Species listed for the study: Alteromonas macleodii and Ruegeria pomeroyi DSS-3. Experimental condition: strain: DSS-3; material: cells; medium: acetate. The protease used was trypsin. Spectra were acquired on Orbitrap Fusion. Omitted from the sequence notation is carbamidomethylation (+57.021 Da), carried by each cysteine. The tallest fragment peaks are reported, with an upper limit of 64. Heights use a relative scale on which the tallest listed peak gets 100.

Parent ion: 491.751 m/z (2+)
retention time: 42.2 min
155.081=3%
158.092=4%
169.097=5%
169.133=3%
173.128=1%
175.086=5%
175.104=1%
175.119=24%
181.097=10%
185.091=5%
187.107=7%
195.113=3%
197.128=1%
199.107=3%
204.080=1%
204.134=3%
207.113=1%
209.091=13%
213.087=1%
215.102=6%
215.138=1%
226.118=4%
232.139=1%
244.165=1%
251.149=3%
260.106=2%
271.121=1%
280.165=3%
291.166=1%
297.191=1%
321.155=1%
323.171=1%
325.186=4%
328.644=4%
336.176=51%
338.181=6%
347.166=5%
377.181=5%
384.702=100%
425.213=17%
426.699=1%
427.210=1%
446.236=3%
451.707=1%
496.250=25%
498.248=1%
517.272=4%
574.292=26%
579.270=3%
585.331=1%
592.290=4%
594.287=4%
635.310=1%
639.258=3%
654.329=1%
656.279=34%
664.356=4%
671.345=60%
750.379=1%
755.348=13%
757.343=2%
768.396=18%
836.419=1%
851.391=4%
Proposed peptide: VDPPGAVGDR [confident]
PTMs: none; Calculated monoisotopic mass: 981.4880 Da; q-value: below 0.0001; Protein match: type I site-specific deoxyribonuclease (hsdR, Q5LPW4); Position in protein: 146-155; Species: Ruegeria pomeroyi; Observed mass: 981.487 Da; Residues whose order the peaks leave open: V1-D2, G8-D9
Annotated peaks:
* 155.08 = internal PG
* 158.09 = y(1)-NH3
* 175.12 = y(1)
* 185.09 = internal DP-CO
* 187.11 = a(2)
* 195.11 = internal PP
* 213.09 = internal DP
* 215.10 = b(2)
* 226.12 = internal PGA
* 323.17 = internal PPGA
* 325.19 = internal PGAV
* 336.18 = y(7)^2
* 347.17 = y(3)
* 384.70 = y(8)^2
* 446.24 = y(4)
* 517.27 = y(5)
* 574.29 = y(6)
* 671.35 = y(7)
* 768.40 = y(8)
Another precursor seems to contribute: EPVCASYR (2+, m/z 491.23): y(2) 338.18, y(3) 425.21, y(4) 496.25, y(5) 656.28, y(6) 755.35